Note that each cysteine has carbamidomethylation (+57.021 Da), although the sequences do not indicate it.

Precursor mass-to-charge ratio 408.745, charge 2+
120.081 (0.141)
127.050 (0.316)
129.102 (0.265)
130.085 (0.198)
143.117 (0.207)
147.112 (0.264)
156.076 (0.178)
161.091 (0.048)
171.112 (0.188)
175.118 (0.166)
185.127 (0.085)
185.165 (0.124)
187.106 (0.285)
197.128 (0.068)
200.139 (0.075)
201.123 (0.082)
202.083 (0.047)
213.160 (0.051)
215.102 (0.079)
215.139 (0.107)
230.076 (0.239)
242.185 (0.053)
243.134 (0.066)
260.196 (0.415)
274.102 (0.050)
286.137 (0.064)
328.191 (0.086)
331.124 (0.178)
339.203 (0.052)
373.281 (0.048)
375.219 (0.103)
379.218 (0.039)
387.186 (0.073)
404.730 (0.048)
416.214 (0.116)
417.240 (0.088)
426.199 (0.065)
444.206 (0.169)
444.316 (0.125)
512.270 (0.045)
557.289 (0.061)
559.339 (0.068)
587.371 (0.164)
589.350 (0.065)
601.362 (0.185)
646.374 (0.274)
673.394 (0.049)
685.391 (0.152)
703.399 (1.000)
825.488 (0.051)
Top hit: LGSDAILK (confidence 0.99)
Mods: none | Formula: C36H65N9O12 | Intensity explained: 57% | Cleavages seen: 7 of 7 | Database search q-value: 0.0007 | Source protein: DNA primase large subunit (pri-2, O02334) | Position in protein: 419-426 | Measured neutral mass: 815.475 Da
Annotated peaks: 147.112: y1, 260.196: y2, 373.281: y3, 444.316: y4, 559.339: y5, 646.374: y6, 703.399: y7, 171.112: b2, 444.206: b5, 557.289: b6, 129.102: y1-H2O, 130.085: y1-NH3, 242.185: y2-H2O, 685.391: y7-H2O, 426.199: b5-H2O, 143.117: a2, 416.214: a5, 185.127: int(AI), 274.102: int(SDA), 331.124: int(GSDA), 387.186: int(SDAI)

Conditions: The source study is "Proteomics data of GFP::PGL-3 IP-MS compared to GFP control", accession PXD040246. Sample from Caenorhabditis elegans. Sample details: material: embryos; treatment: heat stress (26 °C); extract: GFP-Trap immunoprecipitation. The peptides result from digestion with trypsin. MS2 spectra: HCD, acquired on Orbitrap Exploris 480.